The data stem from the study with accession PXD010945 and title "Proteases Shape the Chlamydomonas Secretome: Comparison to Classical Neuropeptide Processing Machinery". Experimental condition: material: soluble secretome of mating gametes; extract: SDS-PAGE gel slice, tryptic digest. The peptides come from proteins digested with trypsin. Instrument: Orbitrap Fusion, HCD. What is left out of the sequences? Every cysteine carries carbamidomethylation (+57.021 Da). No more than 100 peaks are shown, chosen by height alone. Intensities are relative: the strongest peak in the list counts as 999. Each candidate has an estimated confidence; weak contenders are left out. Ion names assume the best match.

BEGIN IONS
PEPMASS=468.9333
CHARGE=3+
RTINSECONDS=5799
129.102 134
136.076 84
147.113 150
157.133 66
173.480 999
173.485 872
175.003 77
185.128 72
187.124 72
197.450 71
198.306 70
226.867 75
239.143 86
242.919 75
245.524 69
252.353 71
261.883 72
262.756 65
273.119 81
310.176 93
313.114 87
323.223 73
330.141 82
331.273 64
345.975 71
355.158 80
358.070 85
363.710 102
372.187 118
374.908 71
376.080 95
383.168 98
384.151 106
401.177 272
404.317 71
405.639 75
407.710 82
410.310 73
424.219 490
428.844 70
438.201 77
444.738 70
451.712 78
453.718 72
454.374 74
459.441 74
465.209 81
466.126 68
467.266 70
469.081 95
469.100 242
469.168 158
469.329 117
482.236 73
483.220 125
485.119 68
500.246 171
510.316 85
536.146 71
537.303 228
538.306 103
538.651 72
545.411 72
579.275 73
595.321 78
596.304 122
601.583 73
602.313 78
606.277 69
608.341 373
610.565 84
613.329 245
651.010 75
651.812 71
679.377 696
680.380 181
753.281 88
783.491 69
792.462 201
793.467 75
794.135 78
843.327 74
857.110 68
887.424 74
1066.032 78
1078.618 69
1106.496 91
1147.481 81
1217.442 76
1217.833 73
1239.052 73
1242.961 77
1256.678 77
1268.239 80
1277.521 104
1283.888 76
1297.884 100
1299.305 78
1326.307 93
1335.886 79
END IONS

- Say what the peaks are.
  y1-H2O 129.102, imm. Y 136.076, y1 147.113, SNA internal 273.119, y2 310.176, b3-NH3 313.114, b3 330.141, SNAV internal 372.187, b4-H2O 383.168, b4-NH3 384.151, b4 401.177, y4 424.219, b5-H2O 482.236, b5-NH3 483.220, b5 500.246, y5 537.303, y5 iso1 538.306, b6-H2O 595.321, b6-NH3 596.304, y6 608.341, b6 613.329, y7 679.377, y7 iso1 680.380, y8 792.462, y8 iso1 793.467

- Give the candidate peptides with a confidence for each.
  QSNAVLLAAIGGYK [secure, 99%]

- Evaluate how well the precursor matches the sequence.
  Calculated m/z: 468.9330; error: +0.6 ppm.

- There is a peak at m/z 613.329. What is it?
  It is b6 at m/z 613.329: the first 6 residues (QSNAVL), charge 1+.